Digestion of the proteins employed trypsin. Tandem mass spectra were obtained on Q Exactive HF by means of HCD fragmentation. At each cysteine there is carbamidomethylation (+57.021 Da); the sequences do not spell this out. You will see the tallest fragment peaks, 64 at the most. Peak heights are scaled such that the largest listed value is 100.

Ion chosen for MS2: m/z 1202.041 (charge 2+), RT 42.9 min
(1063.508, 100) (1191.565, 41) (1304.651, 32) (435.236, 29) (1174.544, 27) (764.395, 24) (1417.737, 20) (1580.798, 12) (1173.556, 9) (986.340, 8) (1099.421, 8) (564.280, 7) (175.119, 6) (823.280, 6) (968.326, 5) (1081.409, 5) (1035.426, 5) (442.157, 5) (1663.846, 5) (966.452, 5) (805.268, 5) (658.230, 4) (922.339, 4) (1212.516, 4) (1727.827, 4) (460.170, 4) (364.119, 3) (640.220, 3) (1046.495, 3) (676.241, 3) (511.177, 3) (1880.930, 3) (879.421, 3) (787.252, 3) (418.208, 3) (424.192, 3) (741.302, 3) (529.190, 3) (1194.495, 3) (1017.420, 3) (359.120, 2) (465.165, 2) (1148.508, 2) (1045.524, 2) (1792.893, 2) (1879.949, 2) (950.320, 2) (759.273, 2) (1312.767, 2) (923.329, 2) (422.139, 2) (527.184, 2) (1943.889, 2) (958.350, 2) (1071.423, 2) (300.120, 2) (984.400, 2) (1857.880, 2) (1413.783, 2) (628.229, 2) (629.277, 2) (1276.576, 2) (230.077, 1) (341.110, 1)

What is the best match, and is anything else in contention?
N[+0.9840]GGETSEM[+15.9949]YLIQPSDSIEPYR (high, 99%)

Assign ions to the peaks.
175.12  y1
435.24  y3
564.28  y4
764.40  y6
879.42  y7
966.45  y8
1063.51  y9
1191.57  y10
1304.65  y11
1417.74  y12
1580.80  y13
1727.83  y14
1943.89  y16
230.08  b3
359.12  b4
460.17  b5
676.24  b7
823.28  b8
986.34  b9
1099.42  b10
1212.52  b11
418.21  y3-NH3
1173.56  y10-H2O
1174.54  y10-NH3
341.11  b4-H2O
442.16  b5-H2O
529.19  b6-H2O
658.23  b7-H2O
805.27  b8-H2O
922.34  b9-CH4SO
968.33  b9-H2O
1035.43  b10-CH4SO
1081.41  b10-H2O
1148.51  b11-CH4SO
1194.50  b11-H2O
1276.58  b12-CH4SO
958.35  a9
300.12  internal PSD
364.12  internal SEM[+15.9949]
424.19  internal M[+15.9949]YL
465.17  internal TSEM[+15.9949]
527.18  internal SEM[+15.9949]Y
629.28  internal PSDSIE

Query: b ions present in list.
b3, b4, b5, b7, b8, b9, b10 and b11.

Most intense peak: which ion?
m/z 1063.508 is identified as y9, representing the last 9 residues (PSDSIEPYR), charge 1+.